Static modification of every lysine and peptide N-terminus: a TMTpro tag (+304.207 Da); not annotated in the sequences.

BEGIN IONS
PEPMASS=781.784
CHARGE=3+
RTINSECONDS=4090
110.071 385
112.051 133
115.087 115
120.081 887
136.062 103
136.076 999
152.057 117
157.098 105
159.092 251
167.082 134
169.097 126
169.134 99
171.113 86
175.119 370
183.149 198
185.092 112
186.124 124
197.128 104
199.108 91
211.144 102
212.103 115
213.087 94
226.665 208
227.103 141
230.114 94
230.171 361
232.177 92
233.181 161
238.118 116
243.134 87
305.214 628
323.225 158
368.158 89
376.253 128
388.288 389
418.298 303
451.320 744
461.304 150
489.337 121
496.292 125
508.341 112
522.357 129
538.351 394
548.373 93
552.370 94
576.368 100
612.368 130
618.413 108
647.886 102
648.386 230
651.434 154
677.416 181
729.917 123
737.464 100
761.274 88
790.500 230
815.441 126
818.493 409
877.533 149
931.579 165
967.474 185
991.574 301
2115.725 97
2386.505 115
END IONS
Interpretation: ASLTLSGGPSALAFDLSK
Confidence: almost certain
Modified residues: only the fixed ones; Calculated monoisotopic mass: 2342.3343 Da; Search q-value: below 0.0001; Source protein: Protein PAXX (PAXX, Q9BUH6); Species: Homo sapiens; Precursor neutral mass: 2342.330 Da; Order not fixed by the main ion series: S2-L3, P9-D15
Peak assignments:
120.081 imm. F
212.103 internal GGP
305.214 intact tag
376.253 b1+
451.320 y1+
538.351 y2+
548.373 a3+
576.368 b3+
651.434 y3+
677.416 b4+
790.500 b5+
877.533 b6+
991.574 b8+

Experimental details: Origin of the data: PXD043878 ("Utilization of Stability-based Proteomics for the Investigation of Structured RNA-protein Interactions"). Species: Homo sapiens. Sample details: strain: LNCaP; material: nuclear lysate. Digestion: trypsin. The fragmentation method was HCD, and the measurements were made on Orbitrap Exploris 480.